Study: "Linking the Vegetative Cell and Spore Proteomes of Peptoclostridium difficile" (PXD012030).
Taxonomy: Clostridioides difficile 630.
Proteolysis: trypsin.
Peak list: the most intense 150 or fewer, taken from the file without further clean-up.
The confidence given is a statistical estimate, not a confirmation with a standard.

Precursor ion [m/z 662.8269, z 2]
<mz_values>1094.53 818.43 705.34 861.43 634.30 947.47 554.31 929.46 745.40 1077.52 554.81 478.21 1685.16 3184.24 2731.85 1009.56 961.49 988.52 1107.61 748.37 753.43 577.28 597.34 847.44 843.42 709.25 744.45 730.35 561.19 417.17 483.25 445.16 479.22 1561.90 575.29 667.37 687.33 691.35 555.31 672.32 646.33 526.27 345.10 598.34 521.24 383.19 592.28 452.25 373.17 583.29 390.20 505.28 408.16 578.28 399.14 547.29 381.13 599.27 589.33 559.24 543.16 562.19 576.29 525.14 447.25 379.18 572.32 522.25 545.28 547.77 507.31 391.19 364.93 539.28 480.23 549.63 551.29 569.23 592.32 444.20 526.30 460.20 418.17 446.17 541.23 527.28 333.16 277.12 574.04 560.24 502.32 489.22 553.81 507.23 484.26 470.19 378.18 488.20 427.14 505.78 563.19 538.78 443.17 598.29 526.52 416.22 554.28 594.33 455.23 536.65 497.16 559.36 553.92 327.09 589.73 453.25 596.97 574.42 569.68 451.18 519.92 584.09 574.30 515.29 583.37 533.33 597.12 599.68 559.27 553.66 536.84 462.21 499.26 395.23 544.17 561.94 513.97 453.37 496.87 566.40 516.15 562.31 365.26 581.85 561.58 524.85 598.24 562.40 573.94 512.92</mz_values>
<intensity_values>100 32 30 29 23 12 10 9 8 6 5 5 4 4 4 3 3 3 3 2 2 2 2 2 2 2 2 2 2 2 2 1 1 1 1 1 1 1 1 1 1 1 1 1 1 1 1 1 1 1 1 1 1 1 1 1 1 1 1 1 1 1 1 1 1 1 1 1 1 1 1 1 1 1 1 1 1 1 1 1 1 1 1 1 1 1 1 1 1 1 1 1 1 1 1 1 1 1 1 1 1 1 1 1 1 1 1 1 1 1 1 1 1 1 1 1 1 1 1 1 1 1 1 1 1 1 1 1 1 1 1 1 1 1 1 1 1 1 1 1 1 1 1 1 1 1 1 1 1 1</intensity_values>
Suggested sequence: VMFELAGVSEDK
Assignment confidence: 0.99
Mass error: +0.9 ppm; Share of listed intensity explained: 62%; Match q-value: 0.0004; Species: Clostridioides difficile; Order not fixed by the main ion series: V1-M2, S9-K12
Peak identities:
int(FE)	277.12
y3-18	373.17
b3	378.18
int(FEL)	390.20
int(MFE)	408.16
y4-18	460.20
y4	478.21
b4-18	489.22
b4	507.23
int(MFEL)	521.24
int(MFEL)+i	522.25
y10(2+)	547.77
y5-18	559.27
y5	577.28
y6	634.30
y7-18	687.33
b6	691.35
y7	705.34
b7	748.37
y8	818.43
b8	847.44
y9-18	929.46
y9	947.47
y10	1094.53